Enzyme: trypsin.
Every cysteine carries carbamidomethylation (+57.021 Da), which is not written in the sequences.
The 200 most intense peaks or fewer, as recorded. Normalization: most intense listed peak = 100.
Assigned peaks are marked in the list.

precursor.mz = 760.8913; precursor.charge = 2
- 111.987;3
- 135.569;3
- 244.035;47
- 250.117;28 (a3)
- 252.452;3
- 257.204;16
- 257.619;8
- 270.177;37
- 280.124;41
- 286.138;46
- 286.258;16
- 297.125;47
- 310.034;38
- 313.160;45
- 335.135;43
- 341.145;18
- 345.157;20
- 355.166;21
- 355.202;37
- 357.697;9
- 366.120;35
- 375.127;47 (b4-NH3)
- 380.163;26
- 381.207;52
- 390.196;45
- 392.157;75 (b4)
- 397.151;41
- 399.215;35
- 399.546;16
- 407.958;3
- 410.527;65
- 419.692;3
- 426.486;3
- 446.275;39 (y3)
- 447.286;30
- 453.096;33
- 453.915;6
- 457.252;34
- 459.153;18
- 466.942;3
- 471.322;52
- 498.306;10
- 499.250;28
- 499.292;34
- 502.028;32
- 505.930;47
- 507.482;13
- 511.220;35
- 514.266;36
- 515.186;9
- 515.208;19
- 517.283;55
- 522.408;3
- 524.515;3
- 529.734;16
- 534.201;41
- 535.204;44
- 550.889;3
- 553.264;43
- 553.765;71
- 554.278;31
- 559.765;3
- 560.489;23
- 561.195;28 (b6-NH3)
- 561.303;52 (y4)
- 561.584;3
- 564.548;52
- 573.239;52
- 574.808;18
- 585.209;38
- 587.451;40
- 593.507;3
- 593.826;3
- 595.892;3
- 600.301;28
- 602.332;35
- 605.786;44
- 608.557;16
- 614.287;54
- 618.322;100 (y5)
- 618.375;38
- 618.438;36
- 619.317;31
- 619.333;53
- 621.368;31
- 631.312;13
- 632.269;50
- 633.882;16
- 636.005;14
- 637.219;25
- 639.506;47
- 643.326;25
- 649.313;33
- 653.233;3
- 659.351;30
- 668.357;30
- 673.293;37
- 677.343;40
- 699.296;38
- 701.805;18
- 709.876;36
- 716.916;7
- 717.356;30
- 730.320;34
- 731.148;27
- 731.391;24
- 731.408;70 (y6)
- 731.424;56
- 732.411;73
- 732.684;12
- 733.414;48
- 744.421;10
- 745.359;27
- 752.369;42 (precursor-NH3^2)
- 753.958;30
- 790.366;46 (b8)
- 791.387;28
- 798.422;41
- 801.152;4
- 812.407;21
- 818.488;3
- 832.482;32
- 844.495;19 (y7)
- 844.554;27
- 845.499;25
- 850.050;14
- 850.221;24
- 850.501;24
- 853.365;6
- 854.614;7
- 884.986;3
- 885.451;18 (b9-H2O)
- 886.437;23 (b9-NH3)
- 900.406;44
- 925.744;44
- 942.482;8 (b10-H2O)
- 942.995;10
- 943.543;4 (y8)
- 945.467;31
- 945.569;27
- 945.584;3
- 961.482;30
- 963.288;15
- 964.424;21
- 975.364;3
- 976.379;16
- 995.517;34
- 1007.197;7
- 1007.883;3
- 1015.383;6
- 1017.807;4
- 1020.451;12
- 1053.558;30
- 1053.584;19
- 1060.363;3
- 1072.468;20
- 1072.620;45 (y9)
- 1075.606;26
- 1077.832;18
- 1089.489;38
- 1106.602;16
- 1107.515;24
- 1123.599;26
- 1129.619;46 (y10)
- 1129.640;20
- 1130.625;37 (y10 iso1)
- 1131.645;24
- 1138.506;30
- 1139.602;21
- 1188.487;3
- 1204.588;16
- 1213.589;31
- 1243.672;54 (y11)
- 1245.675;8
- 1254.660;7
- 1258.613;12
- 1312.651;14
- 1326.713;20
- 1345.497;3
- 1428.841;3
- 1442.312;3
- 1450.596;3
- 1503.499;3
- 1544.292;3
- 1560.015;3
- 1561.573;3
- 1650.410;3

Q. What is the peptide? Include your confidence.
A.
1. GGYNGEVILGDIWK, probability 99%

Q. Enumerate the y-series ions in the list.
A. y3, y4, y5, y6, y7, y8, y9, y10 and y11.

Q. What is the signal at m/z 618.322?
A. m/z: 618.322 | Ion: y5 | Description: the last 5 residues (GDIWK), charge 1+

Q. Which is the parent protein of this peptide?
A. Kelch domain-containing protein 10 (KLHDC10, Q6PID8), residues 332 to 345.